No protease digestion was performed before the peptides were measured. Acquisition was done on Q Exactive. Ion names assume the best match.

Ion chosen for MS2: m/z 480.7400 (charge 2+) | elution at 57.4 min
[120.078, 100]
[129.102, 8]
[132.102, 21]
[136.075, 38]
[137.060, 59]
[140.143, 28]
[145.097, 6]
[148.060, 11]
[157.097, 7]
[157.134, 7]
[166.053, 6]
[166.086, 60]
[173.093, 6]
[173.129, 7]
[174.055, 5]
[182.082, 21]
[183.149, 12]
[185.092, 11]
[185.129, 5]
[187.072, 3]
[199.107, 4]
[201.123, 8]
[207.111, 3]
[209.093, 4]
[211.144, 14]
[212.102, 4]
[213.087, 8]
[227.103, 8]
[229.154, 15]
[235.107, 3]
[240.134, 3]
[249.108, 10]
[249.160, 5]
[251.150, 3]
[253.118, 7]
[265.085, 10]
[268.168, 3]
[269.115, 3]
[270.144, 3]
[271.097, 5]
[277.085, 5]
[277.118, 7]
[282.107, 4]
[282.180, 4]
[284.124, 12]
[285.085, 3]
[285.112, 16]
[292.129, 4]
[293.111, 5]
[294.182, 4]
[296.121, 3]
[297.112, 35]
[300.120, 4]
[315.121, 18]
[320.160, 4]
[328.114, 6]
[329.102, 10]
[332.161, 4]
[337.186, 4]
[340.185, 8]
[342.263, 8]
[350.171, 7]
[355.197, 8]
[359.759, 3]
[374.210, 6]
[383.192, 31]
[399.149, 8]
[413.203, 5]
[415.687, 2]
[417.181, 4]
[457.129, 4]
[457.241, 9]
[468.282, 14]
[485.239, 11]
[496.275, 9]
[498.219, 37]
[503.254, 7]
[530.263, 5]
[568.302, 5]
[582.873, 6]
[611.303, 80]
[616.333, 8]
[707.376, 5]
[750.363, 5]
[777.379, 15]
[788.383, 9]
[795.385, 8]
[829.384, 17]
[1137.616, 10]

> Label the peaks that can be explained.
166.086 [y1], 183.149 [a2], 211.144 [b2], 235.107 [y2-H2O], 253.118 [y2], 282.107 [DPS-H2O internal], 284.124 [PEG internal], 300.120 [DPS internal], 332.161 [y3-H2O], 340.185 [b3], 350.171 [y3], 383.192 [PEGV internal], 468.282 [a5], 496.275 [b5], 498.219 [PEGVD internal], 611.303 [b6], 777.379 [b8-H2O], 795.385 [b8]

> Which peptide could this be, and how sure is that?
LPEGVDPSF (99%)

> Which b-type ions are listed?
b2, b3, b5, b6 and b8.

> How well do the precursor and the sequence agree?
+5.7 ppm, based on a calculated m/z of 480.7373.